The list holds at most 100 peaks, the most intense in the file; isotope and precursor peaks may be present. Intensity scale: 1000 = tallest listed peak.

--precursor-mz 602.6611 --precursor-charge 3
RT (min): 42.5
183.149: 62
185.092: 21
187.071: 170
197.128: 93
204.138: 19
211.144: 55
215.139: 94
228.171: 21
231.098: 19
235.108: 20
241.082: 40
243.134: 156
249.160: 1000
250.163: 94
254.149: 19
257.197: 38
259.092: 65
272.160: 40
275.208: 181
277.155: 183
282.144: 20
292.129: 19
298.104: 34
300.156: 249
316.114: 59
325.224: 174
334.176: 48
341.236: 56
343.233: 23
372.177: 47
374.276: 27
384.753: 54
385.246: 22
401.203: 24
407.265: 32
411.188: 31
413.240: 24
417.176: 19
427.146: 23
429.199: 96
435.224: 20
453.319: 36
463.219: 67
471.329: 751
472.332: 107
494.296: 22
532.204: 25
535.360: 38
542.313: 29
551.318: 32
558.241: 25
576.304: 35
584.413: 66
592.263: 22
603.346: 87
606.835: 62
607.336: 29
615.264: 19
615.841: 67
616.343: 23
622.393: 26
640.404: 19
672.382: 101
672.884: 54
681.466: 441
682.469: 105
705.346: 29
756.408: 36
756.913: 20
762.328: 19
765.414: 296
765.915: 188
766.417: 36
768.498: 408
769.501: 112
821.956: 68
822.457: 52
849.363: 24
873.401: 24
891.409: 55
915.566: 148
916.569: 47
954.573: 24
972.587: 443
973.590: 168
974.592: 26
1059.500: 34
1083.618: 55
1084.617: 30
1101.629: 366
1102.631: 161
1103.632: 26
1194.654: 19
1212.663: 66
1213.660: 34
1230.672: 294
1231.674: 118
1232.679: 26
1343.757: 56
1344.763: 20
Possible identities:
1. YLGEIEEGFSPLPVKK 99%
Monoisotopic mass: 1804.9611 Da; Share of listed intensity explained: 94%; Backbone bonds with an ion: 14 of 15; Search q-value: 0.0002; Protein: Putative arsenical pump-driving ATPase (CT1945, Q46366); Location: 268-283; Precursor neutral mass: 1804.961 Da
Peak assignments:
int PL-CO 183.15
int SP 185.09
int GE 187.07
int PV 197.13
int PL 211.14
int EI-CO 215.14
int VK 228.17
int EE-CO 231.10
int FS 235.11
int EE-H2O 241.08
int EI 243.13
a2 249.16
a2 isotope 250.16
y2-H2O 257.20
int EE 259.09
y2 275.21
b2 277.16
int LGE-H2O 282.14
int GFS 292.13
int EEG-H2O 298.10
int LGE 300.16
int EEG 316.11
int PVK 325.22
b3 334.18
y6^2 341.24
int EIE 372.18
y3 374.28
y7^2 384.75
int PLPV 407.27
int LGEI 413.24
int GEIE 429.20
a4 435.22
y4-H2O 453.32
b4 463.22
y4 471.33
y4 isotope 472.33
int PLPVK 535.36
y10-H2O^2 542.31
y10^2 551.32
b5 576.30
y5 584.41
y11-H2O^2 606.84
y11-H2O^2 isotope 607.34
y11^2 615.84
y11^2 isotope 616.34
y12^2 672.38
y12^2 isotope 672.88
y6 681.47
y6 isotope 682.47
b6 705.35
y14-H2O^2 756.41
y14-H2O^2 isotope 756.91
y14^2 765.41
y14^2 isotope 765.92
y14^2 2nd isotope 766.42
y7 768.50
y7 isotope 769.50
y15^2 821.96
y15^2 isotope 822.46
b8-H2O 873.40
b8 891.41
y8 915.57
y8 isotope 916.57
y9-H2O 954.57
y9 972.59
y9 isotope 973.59
y9 2nd isotope 974.59
y10-H2O 1083.62
y10-H2O isotope 1084.62
y10 1101.63
y10 isotope 1102.63
y10 2nd isotope 1103.63
y11-H2O 1212.66
y11-H2O isotope 1213.66
y11 1230.67
y11 isotope 1231.67
y11 2nd isotope 1232.68
y12 1343.76
y12 isotope 1344.76

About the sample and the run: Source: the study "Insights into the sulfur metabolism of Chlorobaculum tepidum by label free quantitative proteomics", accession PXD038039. The sample was obtained from Chlorobaculum tepidum TLS. Sample conditions: material: extracellular sulfur globules; time: 20 hours post incubation. Digestion enzyme: trypsin. Frag. method: HCD.